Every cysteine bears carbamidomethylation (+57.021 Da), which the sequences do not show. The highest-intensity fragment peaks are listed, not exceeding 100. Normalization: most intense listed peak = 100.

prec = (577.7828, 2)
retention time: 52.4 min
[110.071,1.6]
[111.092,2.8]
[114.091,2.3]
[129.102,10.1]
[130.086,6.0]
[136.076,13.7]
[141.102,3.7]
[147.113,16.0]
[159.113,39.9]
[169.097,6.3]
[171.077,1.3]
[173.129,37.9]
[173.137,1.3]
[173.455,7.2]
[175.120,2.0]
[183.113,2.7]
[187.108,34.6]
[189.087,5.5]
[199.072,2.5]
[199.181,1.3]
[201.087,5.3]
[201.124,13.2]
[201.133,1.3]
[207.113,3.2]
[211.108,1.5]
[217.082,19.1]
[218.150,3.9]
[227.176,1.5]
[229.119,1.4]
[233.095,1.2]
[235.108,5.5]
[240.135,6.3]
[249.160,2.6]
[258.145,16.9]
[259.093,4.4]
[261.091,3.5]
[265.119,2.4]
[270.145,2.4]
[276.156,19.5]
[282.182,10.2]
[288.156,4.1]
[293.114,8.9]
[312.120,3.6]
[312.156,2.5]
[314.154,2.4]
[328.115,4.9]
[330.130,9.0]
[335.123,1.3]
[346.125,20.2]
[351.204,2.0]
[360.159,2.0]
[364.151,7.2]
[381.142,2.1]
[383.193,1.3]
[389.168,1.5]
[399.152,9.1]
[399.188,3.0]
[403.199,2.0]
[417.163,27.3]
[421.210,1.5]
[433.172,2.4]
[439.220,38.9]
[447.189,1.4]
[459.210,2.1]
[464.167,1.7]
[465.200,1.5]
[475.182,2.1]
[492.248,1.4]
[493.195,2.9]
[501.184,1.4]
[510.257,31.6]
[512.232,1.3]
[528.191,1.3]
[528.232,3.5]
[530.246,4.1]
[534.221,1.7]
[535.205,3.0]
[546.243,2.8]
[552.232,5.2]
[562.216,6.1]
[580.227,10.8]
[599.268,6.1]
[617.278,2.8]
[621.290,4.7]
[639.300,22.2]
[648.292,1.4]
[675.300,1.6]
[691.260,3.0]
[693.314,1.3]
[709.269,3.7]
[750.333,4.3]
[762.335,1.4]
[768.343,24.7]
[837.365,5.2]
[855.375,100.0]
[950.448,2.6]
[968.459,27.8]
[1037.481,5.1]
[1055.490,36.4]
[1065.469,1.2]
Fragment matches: 147.11 y1; 276.16 y2; 439.22 y3; 510.26 y4; 639.30 y5; 768.34 y6; 855.38 y7; 968.46 y8; 1055.49 y9; 187.11 b2; 129.10 y1-H2O; 130.09 y1-NH3; 258.15 y2-H2O; 421.21 y3-H2O; 492.25 y4-H2O; 621.29 y5-H2O; 750.33 y6-H2O; 837.37 y7-H2O; 950.45 y8-H2O; 1037.48 y9-H2O; 169.10 b2-H2O; 282.18 b3-H2O; 159.11 a2; 173.13 internal-SI-CO; 183.11 internal-SI-H2O; 189.09 internal-SE-CO; 199.07 internal-SE-H2O; 201.09 internal-EA; 201.12 internal-SI; 207.11 internal-AY-CO; 217.08 internal-SE; 235.11 internal-AY; 259.09 internal-EE; 265.12 internal-YE-CO; 270.15 internal-SIS-H2O; 288.16 internal-SIS; 293.11 internal-YE; 312.12 internal-EEA-H2O; 328.12 internal-SEE-H2O; 330.13 internal-EEA; 346.13 internal-SEE; 364.15 internal-EAY; 417.16 internal-SEEA; 459.21 internal-ISEE; 493.20 internal-EEAY; 136.08 Imm-Y
First choice: VSISEEAYEK [0.99]
PTMs: none; Error: +0.7 ppm; Explained intensity: 82%; Bond coverage: 9 of 9; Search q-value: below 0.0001; Protein match: Histidine ammonia-lyase 1 (hutH1, Q8RFC2)

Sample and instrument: The biological source of the sample is Fusobacterium nucleatum subsp. nucleatum ATCC 23726. Digestion protease: trypsin. Fragment spectra were generated by HCD and measured on Orbitrap Fusion.